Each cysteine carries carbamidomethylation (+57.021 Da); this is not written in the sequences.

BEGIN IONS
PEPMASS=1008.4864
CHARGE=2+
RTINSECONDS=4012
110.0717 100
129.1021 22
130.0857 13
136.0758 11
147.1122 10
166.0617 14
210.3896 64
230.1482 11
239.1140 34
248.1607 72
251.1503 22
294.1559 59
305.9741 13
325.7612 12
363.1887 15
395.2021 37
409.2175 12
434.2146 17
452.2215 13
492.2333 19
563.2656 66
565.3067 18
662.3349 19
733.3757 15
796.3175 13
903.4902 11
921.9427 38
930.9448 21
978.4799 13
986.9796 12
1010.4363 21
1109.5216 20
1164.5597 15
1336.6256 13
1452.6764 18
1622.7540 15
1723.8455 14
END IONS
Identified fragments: 147.1122 = y1 +K, 248.1607 = y2 +T, 363.1887 = y3 +D, 492.2333 = y4 +E, 563.2656 = y5 +A, 662.3349 = y6 +V, 733.3757 = y7 +A, 903.4902 = y9 +GL, 1164.5597 = y11 +CT, 294.1559 = b2 +(+43.01)-IH, 395.2021 = b3 +T, 452.2215 = b4 +G, 565.3067 = b5 +L, 130.0857 = y1-NH3, 230.1482 = y2-H2O, 921.9427 = y18-NH3²⁺, 434.2146 = b4-H2O, 1336.6256 = b13-H2O, 129.1021 = a1, 239.1140 = internal-HT, 409.2175 = internal-HTGL, 110.0717 = immonium H
Suggested sequence: (+43.01)-IHTGLTADCTGLAVAEDTK
ID confidence: 0.90
Modifications: carbamylation on the N-terminus; Theoretical neutral mass: 2014.9630 Da; From protein: Electron transfer flavoprotein subunit alpha (etfA3, Q18AQ5); Neutral mass: 2014.958 Da

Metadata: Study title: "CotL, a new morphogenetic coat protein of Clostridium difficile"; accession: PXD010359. The specimen is from Clostridioides difficile 630. Experimental condition: strain: 630; material: spores; extract: total spore proteins, urea 8 M. Proteins were proteolysed with trypsin. The peptide ions were fragmented by HCD; the mass spectrometer was Q Exactive HF.